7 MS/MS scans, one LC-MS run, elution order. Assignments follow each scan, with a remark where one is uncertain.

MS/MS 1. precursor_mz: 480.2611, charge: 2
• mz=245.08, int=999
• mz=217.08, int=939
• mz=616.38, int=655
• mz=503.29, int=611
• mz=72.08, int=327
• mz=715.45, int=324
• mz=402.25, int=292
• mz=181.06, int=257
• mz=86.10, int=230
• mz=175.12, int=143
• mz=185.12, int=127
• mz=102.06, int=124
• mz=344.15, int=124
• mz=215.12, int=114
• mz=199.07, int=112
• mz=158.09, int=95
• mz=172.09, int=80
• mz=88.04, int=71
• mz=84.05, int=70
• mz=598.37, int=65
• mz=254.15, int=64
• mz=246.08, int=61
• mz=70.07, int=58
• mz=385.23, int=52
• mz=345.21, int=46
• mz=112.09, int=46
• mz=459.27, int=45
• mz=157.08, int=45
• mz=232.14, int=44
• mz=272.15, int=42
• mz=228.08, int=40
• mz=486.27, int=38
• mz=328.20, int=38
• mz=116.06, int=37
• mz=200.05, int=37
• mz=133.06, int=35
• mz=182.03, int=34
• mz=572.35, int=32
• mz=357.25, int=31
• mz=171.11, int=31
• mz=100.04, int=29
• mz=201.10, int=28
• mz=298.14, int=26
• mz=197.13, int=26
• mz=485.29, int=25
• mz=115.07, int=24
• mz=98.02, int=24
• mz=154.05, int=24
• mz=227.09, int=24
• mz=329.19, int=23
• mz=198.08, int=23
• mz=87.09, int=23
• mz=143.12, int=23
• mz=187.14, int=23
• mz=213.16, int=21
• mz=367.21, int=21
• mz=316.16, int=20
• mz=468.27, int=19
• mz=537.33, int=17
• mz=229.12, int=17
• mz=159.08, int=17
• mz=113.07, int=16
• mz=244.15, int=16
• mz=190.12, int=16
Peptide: DEVLTGLGR, probability 99%
Peak identities:
m/z 175.12: y1 +R
m/z 232.14: y2 +G
m/z 402.25: y4 +GL
m/z 503.29: y5 +T
m/z 616.38: y6 +L
m/z 715.45: y7 +V
m/z 245.08: b2 +DE
m/z 344.15: b3 +V
m/z 158.09: y1-17
m/z 328.20: y3-17
m/z 485.29: y5-18
m/z 598.37: y6-18
m/z 88.04: a1
m/z 217.08: a2
m/z 143.12: internal GL-28
m/z 171.11: internal GL
m/z 213.16: internal VL
m/z 329.19: internal TGLG
m/z 72.08: V immonium
m/z 84.05: E-18 immonium
m/z 86.10: L/I immonium
m/z 102.06: E immonium
m/z 112.09: R-17 immonium

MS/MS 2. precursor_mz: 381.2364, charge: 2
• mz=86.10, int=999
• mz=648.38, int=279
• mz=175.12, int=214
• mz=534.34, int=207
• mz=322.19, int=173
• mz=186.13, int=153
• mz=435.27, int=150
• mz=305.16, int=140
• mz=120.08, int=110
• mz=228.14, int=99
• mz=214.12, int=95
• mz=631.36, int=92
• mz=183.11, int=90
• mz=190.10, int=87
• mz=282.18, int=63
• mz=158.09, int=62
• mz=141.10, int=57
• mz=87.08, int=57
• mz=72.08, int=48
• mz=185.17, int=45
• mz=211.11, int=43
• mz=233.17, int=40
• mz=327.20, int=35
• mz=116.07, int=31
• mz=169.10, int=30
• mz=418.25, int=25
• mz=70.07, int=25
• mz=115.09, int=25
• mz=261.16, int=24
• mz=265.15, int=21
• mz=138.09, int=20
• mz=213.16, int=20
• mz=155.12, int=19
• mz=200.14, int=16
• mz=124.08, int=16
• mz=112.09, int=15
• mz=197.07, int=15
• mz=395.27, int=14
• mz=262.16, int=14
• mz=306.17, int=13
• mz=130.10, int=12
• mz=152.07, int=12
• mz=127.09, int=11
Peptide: GGIVLFR, probability 50%; else GGLVLFR, probability 50%
These differ only by I and L, which have the same mass.
Peak identities for the leading candidate:
m/z 175.12: y1 +R
m/z 322.19: y2 +F
m/z 435.27: y3 +L
m/z 534.34: y4 +V
m/z 228.14: b3 +GGI
m/z 327.20: b4 +V
m/z 158.09: y1-17
m/z 305.16: y2-17
m/z 418.25: y3-17
m/z 200.14: a3
m/z 185.17: internal IV-28
m/z 213.16: internal IV
m/z 233.17: internal LF-28
m/z 261.16: internal LF
m/z 72.08: V immonium
m/z 86.10: L/I immonium
m/z 112.09: R-17 immonium
m/z 120.08: F immonium
m/z 306.17: y2-17 M+1

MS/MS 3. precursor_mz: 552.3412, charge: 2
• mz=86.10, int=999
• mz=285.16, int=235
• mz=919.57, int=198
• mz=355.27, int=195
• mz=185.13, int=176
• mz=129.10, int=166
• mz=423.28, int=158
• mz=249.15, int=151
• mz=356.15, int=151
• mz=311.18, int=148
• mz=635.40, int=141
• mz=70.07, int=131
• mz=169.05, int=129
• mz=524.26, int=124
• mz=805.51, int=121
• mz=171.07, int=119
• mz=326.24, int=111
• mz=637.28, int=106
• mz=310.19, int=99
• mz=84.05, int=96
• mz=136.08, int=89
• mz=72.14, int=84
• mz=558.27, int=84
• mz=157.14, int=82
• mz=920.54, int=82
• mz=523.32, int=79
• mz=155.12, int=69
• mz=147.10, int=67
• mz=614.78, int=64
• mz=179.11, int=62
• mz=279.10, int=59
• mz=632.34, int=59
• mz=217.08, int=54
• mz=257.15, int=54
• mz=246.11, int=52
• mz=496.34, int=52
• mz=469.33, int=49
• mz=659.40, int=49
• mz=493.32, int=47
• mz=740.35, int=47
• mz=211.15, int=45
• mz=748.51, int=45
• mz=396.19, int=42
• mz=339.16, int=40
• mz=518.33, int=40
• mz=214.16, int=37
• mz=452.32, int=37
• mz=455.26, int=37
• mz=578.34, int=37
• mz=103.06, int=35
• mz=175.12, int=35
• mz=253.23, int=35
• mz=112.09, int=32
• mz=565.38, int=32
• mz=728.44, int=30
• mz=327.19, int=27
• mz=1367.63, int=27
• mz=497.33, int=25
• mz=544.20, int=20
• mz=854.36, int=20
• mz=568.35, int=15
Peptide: LANGIVLLYK, probability 99%
Peak identities:
m/z 423.28: y3 +LYK
m/z 635.40: y5 +VL
m/z 748.51: y6 +I
m/z 805.51: y7 +G
m/z 919.57: y8 +N
m/z 185.13: b2 +LA
m/z 568.35: b6
m/z 339.16: b4-17
m/z 157.14: a2
m/z 285.16: internal NGI
m/z 86.10: L/I immonium
m/z 136.08: Y immonium

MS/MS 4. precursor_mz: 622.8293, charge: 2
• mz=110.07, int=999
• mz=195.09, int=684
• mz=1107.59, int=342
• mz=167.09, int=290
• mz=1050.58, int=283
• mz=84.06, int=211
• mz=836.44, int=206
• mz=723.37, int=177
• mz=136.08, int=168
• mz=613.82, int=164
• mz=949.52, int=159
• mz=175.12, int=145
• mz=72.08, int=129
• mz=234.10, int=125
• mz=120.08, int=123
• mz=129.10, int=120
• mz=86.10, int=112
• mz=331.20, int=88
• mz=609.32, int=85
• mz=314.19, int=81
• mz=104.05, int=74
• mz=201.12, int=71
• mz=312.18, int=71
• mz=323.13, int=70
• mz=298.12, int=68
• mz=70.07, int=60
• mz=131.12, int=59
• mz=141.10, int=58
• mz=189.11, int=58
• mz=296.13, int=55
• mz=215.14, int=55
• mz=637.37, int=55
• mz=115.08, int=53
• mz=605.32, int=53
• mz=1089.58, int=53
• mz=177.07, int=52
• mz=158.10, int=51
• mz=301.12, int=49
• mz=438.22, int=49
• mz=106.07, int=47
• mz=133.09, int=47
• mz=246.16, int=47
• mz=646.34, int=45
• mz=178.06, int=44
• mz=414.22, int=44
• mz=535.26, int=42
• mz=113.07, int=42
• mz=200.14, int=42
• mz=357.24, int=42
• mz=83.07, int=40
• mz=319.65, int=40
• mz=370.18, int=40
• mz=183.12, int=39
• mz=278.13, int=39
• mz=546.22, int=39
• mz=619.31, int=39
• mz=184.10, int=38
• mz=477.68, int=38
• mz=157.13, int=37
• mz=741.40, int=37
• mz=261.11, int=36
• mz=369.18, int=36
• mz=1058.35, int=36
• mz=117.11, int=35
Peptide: HGTLLNFMGVR, probability 99%
Peak identities:
m/z 175.12: y1 +R
m/z 331.20: y3 +GV
m/z 609.32: y5 +FM
m/z 723.37: y6 +N
m/z 836.44: y7 +L
m/z 949.52: y8 +L
m/z 1050.58: y9 +T
m/z 1107.59: y10 +G
m/z 195.09: b2 +HG
m/z 296.13: b3 +T
m/z 314.19: y3-17
m/z 1089.58: y10-18
m/z 619.31: b6-17
m/z 167.09: a2
m/z 613.82: precursor-18(2+)
m/z 215.14: internal TL
m/z 72.08: V immonium
m/z 86.10: L/I immonium
m/z 104.05: M immonium
m/z 110.07: H immonium

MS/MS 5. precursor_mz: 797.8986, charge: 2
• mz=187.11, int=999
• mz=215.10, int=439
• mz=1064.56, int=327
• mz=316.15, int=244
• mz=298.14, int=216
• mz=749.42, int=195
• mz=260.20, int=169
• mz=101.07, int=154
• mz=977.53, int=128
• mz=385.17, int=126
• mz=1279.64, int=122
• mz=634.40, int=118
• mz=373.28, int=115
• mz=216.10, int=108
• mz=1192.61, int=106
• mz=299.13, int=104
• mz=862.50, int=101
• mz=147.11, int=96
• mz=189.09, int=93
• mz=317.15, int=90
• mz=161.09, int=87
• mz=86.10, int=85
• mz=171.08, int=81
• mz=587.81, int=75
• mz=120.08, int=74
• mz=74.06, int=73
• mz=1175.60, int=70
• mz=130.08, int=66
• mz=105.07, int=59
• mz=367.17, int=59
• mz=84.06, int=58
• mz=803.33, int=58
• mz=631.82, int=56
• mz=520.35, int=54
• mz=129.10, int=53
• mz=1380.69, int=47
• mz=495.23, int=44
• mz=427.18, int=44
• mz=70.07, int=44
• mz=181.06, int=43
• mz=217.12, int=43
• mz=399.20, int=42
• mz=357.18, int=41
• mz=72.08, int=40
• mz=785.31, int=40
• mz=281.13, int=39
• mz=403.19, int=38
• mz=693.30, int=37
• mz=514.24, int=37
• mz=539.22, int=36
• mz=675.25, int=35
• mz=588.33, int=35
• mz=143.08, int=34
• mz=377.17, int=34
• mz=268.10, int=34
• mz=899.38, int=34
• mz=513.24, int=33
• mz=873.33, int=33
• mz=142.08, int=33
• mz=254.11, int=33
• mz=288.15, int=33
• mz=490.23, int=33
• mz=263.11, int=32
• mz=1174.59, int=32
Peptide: DVTSQSDIDNFLLK, probability 99%
Peak identities:
m/z 147.11: y1 +K
m/z 260.20: y2 +L
m/z 373.28: y3 +L
m/z 520.35: y4 +F
m/z 634.40: y5 +N
m/z 749.42: y6 +D
m/z 862.50: y7 +I
m/z 977.53: y8 +D
m/z 1064.56: y9 +S
m/z 1192.61: y10 +Q
m/z 1279.64: y11 +S
m/z 1380.69: y12 +T
m/z 215.10: b2 +DV
m/z 316.15: b3 +T
m/z 403.19: b4 +S
m/z 129.10: y1-18
m/z 130.08: y1-17
m/z 1174.59: y10-18
m/z 1175.60: y10-17
m/z 587.81: y10-18(2+)
m/z 631.82: y11-17(2+)
m/z 298.14: b3-18
m/z 385.17: b4-18
m/z 513.24: b5-18
m/z 187.11: a2
m/z 288.15: a3
m/z 161.09: internal TS-28
m/z 171.08: internal TS-18
m/z 189.09: internal TS
m/z 216.10: internal SQ
m/z 299.13: internal TSQ-18
m/z 317.15: internal TSQ
m/z 490.23: internal IDNF
m/z 72.08: V immonium
m/z 74.06: T immonium
m/z 86.10: L/I immonium
m/z 101.07: Q immonium

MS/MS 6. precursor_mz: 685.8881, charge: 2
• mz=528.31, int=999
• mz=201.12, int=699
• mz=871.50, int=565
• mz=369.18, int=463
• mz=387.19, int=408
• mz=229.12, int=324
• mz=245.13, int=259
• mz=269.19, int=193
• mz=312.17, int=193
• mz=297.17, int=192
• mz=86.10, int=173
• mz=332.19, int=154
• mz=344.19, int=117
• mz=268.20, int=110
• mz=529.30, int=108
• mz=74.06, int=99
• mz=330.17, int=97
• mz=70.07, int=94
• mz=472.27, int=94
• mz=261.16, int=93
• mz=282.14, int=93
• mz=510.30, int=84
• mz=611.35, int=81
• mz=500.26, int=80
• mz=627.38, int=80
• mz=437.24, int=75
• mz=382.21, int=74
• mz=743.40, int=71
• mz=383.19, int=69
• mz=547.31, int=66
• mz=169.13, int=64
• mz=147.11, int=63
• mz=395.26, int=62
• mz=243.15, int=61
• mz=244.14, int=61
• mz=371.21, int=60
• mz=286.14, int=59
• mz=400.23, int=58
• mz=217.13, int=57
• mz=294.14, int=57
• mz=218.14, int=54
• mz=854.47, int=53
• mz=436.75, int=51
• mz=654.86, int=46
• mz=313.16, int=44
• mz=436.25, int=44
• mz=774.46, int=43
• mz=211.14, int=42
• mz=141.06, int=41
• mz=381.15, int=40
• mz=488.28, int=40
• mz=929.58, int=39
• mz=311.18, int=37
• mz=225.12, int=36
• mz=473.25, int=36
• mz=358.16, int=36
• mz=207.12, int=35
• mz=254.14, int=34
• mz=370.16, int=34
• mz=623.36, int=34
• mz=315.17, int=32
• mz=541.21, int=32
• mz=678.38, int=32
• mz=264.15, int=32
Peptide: DITGLPFVPVANK, probability 99%
Peak identities:
m/z 147.11: y1 +K
m/z 261.16: y2 +N
m/z 332.19: y3 +A
m/z 528.31: y5 +PV
m/z 627.38: y6 +V
m/z 774.46: y7 +F
m/z 871.50: y8 +P
m/z 436.25: y8(2+)
m/z 229.12: b2 +DI
m/z 330.17: b3 +T
m/z 387.19: b4 +G
m/z 500.26: b5 +L
m/z 243.15: y2-18
m/z 315.17: y3-17
m/z 854.47: y8-17
m/z 312.17: b3-18
m/z 369.18: b4-18
m/z 201.12: a2
m/z 472.27: a5
m/z 217.13: internal PF-28
m/z 245.13: internal PF
m/z 382.21: internal PVAN
m/z 611.35: internal PFVPVA
m/z 74.06: T immonium
m/z 86.10: L/I immonium

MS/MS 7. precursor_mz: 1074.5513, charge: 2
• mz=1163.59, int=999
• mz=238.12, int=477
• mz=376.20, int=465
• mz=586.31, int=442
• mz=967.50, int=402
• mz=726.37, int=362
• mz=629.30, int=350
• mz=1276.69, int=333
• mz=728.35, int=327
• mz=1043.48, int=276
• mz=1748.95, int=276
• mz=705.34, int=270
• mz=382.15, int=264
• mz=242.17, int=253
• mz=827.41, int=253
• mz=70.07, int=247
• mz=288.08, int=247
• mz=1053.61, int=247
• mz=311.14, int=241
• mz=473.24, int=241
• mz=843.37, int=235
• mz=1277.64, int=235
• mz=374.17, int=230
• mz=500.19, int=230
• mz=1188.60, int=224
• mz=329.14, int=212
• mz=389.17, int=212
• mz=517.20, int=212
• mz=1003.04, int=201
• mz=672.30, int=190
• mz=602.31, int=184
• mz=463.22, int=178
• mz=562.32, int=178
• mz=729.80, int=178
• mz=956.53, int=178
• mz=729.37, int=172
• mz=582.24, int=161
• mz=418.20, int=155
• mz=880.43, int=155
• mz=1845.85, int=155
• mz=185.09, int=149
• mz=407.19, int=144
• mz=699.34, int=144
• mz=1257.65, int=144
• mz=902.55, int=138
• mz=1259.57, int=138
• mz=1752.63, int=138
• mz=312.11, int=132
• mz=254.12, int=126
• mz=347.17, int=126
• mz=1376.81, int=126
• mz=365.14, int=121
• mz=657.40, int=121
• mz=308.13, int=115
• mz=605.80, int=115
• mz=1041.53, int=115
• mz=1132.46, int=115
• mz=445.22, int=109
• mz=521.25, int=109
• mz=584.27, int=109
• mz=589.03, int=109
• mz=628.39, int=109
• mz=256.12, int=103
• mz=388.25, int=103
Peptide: GSPSAPFEVIPYNNLSSLQK, probability 85%
Peak identities:
m/z 388.25: y3 +LQK
m/z 562.32: y5 +SS
m/z 1163.59: y10
m/z 1276.69: y11 +I
m/z 1748.95: y15
m/z 329.14: b4
m/z 657.40: y6-18
m/z 311.14: b4-18
m/z 967.50: b10-18
m/z 374.17: internal PFE
m/z 473.24: internal PFEV
m/z 586.31: internal PFEVI

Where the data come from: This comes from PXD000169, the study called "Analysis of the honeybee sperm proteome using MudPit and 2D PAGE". Source species: Apis mellifera. Recorded for this sample: material: sperm; time: adult male, 2-3 weeks after emergence; method: MudPIT, strong cation exchange then C18, Agilent QTOF. The peptides result from digestion with trypsin.